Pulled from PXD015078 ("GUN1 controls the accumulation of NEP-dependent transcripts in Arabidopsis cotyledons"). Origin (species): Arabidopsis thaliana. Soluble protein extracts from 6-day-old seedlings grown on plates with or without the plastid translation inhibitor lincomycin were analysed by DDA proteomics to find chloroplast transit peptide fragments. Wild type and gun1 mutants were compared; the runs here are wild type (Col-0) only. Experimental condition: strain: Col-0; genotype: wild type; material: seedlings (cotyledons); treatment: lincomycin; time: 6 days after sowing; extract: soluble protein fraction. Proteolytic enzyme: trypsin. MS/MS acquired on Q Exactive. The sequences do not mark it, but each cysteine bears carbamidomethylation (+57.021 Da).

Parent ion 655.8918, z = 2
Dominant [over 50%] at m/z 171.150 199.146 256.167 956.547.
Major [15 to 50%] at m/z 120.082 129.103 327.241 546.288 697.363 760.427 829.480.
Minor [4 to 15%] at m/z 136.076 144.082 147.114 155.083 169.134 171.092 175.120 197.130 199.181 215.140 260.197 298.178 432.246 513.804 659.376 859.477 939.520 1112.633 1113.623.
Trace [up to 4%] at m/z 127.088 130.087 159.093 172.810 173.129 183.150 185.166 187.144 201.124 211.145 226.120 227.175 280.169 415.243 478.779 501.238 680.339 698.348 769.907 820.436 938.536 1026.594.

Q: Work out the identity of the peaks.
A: 147.114 [y1 +K], 260.197 [y2 +L], 432.246 [y4 +GD], 546.288 [y5 +N], 659.376 [y6 +I], 760.427 [y7 +T], 859.477 [y8 +V], 956.547 [y9 +P], 478.779 [y9^2+], 1112.633 [y11 +GV], 199.146 [b2 +VV], 256.167 [b3 +G], 129.103 [y1-H2O], 130.087 [y1-NH3], 938.536 [y9-H2O], 939.520 [y9-NH3], 171.150 [a2], 169.134 [int VP-CO], 173.129 [int VT-CO], 187.144 [int TI-CO], 197.130 [int VP], 201.124 [int VT], 215.140 [int TI], 280.169 [int PVT-H2O], 298.178 [int PVT]

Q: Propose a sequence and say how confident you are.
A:
1. VVGVPVTINGDLK | 99%

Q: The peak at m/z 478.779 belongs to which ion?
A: At m/z 478.779 the ion is y9^2+, which denotes the last 9 residues (PVTINGDLK), charge 2+.